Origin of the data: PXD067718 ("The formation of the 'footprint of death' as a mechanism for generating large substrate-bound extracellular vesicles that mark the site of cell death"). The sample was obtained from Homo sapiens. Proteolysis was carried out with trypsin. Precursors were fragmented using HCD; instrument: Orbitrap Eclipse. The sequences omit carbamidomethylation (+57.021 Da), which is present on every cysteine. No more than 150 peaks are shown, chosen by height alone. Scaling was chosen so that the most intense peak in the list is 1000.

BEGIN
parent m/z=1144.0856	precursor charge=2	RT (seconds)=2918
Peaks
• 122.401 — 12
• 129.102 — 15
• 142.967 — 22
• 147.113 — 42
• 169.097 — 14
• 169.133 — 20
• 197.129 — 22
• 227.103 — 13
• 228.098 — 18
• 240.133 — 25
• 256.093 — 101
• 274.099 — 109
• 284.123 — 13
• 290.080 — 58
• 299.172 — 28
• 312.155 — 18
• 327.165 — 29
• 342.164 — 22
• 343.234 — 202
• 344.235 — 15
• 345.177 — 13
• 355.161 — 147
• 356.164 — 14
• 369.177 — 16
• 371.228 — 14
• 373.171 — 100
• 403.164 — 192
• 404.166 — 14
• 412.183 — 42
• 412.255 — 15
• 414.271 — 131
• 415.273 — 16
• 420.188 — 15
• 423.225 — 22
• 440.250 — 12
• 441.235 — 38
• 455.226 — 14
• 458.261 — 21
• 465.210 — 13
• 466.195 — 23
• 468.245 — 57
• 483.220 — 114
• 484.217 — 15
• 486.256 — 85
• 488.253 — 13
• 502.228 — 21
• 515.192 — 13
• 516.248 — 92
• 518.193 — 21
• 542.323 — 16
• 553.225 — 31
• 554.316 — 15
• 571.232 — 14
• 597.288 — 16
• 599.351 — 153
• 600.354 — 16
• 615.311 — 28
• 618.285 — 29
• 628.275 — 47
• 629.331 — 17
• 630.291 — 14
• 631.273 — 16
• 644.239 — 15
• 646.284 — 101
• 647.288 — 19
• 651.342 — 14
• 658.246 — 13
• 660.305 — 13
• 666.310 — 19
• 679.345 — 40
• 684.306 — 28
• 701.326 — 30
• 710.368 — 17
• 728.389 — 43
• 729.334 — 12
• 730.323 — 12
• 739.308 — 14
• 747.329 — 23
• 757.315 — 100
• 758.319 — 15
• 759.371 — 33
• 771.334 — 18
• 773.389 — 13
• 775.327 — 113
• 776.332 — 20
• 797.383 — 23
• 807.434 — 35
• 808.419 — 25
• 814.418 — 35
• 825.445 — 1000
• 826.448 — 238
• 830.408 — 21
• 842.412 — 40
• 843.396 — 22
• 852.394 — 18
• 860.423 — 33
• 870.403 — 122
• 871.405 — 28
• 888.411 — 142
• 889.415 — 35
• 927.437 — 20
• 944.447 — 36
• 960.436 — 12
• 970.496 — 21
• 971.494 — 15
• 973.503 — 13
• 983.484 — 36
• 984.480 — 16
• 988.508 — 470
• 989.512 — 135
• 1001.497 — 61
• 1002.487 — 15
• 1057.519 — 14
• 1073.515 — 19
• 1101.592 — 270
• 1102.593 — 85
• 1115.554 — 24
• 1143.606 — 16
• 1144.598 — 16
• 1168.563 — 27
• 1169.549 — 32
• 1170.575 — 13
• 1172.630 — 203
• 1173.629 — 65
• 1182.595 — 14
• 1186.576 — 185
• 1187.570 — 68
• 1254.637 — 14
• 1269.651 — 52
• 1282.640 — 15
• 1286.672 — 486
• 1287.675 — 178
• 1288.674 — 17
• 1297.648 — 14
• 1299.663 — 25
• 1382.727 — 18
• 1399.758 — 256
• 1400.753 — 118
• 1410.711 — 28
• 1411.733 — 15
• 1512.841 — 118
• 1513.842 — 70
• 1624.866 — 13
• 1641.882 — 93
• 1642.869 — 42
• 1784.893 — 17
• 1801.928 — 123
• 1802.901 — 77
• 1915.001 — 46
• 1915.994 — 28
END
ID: DGTVLCELINALYPEGQAPVK 0.99
Precursor mass error: +0.0 ppm | Bond coverage: 15 of 20 | Protein: Transgelin-2 (TAGLN2, P37802) | Residues: 58-78 | Order not shown by the fragments: D1-V4, G16-Q17, P19-V20
Peak identities: 129.102: y1-H2O, 147.113: y1, 169.097: internal AP, 169.133: internal PV-CO, 197.129: internal PV, 227.103: internal PE, 256.093: b3-H2O, 284.123: internal PEG, 290.080: internal CE, 299.172: internal INA, 343.234: y3, 344.235: y3 isotope, 345.177: a4, 355.161: b4-H2O, 356.164: b4-H2O isotope, 371.228: internal GTVL, 373.171: b4, 403.164: internal LCE, 404.166: internal LCE isotope, 412.183: internal PEGQ, 412.255: internal LINA, 414.271: y4, 415.273: y4 isotope, 458.261: a5, 468.245: b5-H2O, 483.220: internal PEGQA, 486.256: b5, 516.248: internal LCEL, 599.351: y6, 600.354: y6 isotope, 628.275: b6-H2O, 646.284: b6, 647.288: b6 isotope, 728.389: y7, 747.329: a7, 757.315: b7-H2O, 758.319: b7-H2O isotope, 775.327: b7, 776.332: b7 isotope, 807.434: y8-H2O, 808.419: y8-NH3, 825.445: y8, 826.448: y8 isotope, 860.423: a8, 870.403: b8-H2O, 871.405: b8-H2O isotope, 888.411: b8, 889.415: b8 isotope, 970.496: y9-H2O, 971.494: y9-H2O isotope, 973.503: a9, 983.484: b9-H2O, 984.480: b9-H2O isotope, 988.508: y9, 989.512: y9 isotope, 1001.497: b9, 1101.592: y10, 1102.593: y10 isotope, 1168.563: b11-H2O, 1169.549: b11-NH3, 1172.630: y11, 1173.629: y11 isotope, 1186.576: b11, 1187.570: b11 isotope, 1269.651: y12-NH3, 1282.640: b12-NH3, 1286.672: y12, 1287.675: y12 isotope, 1288.674: y12 2nd isotope, 1299.663: b12, 1382.727: y13-NH3, 1399.758: y13, 1400.753: y13 isotope, 1512.841: y14, 1513.842: y14 isotope, 1624.866: y15-NH3, 1641.882: y15, 1784.893: y16-NH3, 1801.928: y16, 1915.001: y17, 1915.994: y17 isotope